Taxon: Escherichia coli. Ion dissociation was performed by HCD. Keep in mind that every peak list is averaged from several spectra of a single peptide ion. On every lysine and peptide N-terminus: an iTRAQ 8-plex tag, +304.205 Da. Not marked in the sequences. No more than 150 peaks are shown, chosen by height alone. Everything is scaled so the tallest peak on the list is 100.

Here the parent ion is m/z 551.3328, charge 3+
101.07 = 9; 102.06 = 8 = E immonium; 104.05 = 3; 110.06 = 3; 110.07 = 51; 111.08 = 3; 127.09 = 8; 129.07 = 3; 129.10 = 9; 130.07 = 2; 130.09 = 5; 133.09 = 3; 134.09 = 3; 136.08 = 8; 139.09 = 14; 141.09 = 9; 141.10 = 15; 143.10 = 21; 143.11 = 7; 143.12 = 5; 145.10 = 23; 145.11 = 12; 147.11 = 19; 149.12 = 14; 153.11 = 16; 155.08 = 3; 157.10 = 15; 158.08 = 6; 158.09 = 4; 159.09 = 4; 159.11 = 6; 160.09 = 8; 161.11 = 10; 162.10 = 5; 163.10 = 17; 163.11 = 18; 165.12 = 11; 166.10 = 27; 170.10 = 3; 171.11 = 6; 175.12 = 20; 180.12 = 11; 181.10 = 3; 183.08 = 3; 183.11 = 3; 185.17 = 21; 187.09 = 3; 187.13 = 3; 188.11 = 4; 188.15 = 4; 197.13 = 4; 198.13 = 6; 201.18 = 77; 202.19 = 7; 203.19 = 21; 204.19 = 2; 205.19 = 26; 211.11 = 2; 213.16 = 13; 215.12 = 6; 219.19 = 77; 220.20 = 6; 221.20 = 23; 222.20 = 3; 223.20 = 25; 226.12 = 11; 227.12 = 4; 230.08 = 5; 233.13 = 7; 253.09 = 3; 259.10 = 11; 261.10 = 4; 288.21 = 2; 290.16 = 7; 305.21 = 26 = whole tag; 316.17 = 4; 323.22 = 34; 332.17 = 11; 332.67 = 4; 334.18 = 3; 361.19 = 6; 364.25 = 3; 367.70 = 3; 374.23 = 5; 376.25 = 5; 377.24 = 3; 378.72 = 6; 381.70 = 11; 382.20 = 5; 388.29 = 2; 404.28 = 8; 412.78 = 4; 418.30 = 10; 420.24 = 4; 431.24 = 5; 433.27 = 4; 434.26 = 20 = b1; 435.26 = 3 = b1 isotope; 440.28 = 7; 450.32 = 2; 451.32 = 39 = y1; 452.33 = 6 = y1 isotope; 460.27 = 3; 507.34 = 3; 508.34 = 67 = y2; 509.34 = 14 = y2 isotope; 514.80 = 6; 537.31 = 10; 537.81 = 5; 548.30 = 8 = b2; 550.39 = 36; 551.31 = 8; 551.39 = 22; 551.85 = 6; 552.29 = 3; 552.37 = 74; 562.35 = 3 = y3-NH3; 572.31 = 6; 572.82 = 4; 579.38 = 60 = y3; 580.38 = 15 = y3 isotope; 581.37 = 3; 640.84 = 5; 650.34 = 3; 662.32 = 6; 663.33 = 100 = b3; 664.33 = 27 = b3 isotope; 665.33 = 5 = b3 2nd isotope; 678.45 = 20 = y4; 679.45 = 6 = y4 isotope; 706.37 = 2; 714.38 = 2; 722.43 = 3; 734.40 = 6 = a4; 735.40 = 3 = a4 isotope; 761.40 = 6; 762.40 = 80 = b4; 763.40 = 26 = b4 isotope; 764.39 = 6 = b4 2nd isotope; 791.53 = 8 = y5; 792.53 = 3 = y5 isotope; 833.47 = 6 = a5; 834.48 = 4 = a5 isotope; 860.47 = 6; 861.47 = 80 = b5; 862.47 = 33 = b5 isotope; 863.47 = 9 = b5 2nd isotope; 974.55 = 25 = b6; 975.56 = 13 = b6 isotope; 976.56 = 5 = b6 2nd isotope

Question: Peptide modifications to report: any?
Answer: Nope.

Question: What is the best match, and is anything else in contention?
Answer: ENDVVLVAGK, 99%

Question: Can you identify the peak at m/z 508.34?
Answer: Peak at m/z 508.34, assigned y2: the last 2 residues (GK), charge 1+.

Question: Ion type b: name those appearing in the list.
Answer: b1, b2, b3, b4, b5 and b6.